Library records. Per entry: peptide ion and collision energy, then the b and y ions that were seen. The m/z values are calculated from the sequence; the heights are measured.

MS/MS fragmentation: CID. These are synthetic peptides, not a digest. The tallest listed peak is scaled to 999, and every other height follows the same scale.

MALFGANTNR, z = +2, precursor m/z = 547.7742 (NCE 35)
175.119=70 y1
203.085=170 b2
288.148=30 y5^2+
289.162=40 y2
316.169=410 b3
316.659=50 y6^2+
390.210=100 y3
446.735=559 y8^2+
463.237=280 b4
482.254=40 y9^2+
504.252=200 y4
520.259=90 b5
575.290=160 y5
591.296=110 b6
632.311=999 y6
705.339=30 b7
779.379=819 y7
806.387=30 b8
892.464=250 y8
920.429=20 b9
963.501=50 y9

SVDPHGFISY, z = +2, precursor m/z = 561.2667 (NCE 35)
182.081=260 y1
187.108=210 b2
269.113=579 y2
302.135=190 b3
382.197=50 y3
427.214=10 b8^2+
468.217=120 y8^2+
470.730=300 b9^2+
517.751=40 y9^2+
529.266=50 y4
536.246=80 b5
586.287=20 y5
593.268=10 b6
723.346=70 y6
740.336=130 b7
820.399=470 y7
853.420=919 b8
935.426=999 y8
940.452=500 b9

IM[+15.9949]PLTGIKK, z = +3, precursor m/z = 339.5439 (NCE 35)
147.113=30 y1
223.160=20 y4^2+
261.127=120 b2
273.684=20 y5^2+
275.208=10 y2
330.226=90 y6^2+
378.753=999 y7^2+
388.292=20 y3
435.760=40 b8^2+
445.313=110 y4
452.270=140 y8^2+
471.264=40 b4
546.361=50 y5